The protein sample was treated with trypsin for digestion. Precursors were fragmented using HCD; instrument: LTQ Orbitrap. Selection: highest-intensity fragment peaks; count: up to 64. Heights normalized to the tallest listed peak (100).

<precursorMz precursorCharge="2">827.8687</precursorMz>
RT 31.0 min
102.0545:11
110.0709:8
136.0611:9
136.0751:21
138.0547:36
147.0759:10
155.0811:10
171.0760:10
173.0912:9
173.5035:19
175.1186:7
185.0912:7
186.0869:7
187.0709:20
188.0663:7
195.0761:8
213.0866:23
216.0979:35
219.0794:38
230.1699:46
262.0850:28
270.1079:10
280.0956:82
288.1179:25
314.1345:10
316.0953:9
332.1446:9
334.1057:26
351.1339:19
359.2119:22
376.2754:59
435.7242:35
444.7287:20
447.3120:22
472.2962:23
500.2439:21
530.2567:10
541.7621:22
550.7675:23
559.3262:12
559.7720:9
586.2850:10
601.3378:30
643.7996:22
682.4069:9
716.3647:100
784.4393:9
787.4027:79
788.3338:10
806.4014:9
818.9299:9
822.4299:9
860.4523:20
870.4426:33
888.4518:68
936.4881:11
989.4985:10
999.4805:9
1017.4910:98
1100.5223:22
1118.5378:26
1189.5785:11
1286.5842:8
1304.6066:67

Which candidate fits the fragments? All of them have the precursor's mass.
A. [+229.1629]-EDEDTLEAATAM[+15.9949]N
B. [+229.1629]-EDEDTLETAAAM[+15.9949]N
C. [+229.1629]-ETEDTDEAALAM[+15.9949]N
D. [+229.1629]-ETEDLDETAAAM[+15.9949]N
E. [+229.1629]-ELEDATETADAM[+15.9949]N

E, i.e. [+229.1629]-ELEDATETADAM[+15.9949]N.

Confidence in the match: 0.99
Labelled peaks: [(102.0545, "immonium E"), (155.0811, "int(AT-H2O)"), (173.0912, "int(AT)"), (187.0709, "int(DA)"), (216.0979, "y2-CH4SO"), (219.0794, "int(AM[+15.9949])"), (230.1699, "intact tag"), (262.0850, "y2-H2O"), (270.1079, "int(DAT-H2O)"), (280.0956, "y2"), (288.1179, "int(DAT)"), (314.1345, "int(TET-H2O)"), (332.1446, "int(TET)"), (334.1057, "y3-NH3"), (351.1339, "y3"), (359.2119, "b1"), (472.2962, "b2"), (601.3378, "b3"), (716.3647, "b4"), (787.4027, "b5"), (860.4523, "a6"), (870.4426, "b6-H2O"), (888.4518, "b6"), (989.4985, "a7"), (999.4805, "b7-H2O"), (1017.4910, "b7"), (1100.5223, "b8-H2O"), (1118.5378, "b8"), (1189.5785, "b9"), (1286.5842, "b10-H2O"), (1304.6066, "b10")]